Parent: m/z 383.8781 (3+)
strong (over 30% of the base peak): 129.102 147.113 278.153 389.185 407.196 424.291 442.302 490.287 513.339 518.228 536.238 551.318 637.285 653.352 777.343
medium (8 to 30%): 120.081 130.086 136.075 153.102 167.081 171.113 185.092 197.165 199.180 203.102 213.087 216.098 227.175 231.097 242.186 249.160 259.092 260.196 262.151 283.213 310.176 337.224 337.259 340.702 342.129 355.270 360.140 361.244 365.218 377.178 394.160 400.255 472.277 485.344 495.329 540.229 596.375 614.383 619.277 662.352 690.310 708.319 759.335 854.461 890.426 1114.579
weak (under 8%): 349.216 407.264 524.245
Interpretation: KLISATEEMK
ID confidence: very high, 99%
Theoretical neutral mass: 1148.6111 Da | Intensity explained: 73% | Bond coverage: 8 of 9 | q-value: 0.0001 | Protein match: Serine--tRNA ligase (serS, P61083) | Protein positions: 40-49 | Organism: Staphylococcus aureus | Observed mass: 1148.612 Da
Peak annotations: {"y1": 147.113, "y2": 278.153, "y3": 407.196, "y4": 536.238, "y5": 637.285, "y6": 708.319, "b2": 242.186, "b3": 355.270, "b4": 442.302, "b5": 513.339, "b6": 614.383, "y1-18": 129.102, "y1-17": 130.086, "y3-18": 389.185, "y4-18": 518.228, "y5-18": 619.277, "y6-18": 690.310, "y7-18": 777.343, "y8-18": 890.426, "b3-18": 337.259, "b4-18": 424.291, "b5-18": 495.329, "b6-18": 596.375, "b8-18": 854.461, "a5": 485.344, "internal-LI-28": 199.180, "internal-TE-28": 203.102, "internal-TE-18": 213.087, "internal-LI": 227.175, "internal-TE": 231.097, "internal-EE": 259.092, "internal-TEE-18": 342.129, "internal-TEE": 360.140}

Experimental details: Source organism: Staphylococcus aureus. Sample details: extract: insoluble protein fraction, trypsin digest. Protease for the digest: trypsin. MS instrument: Q Exactive.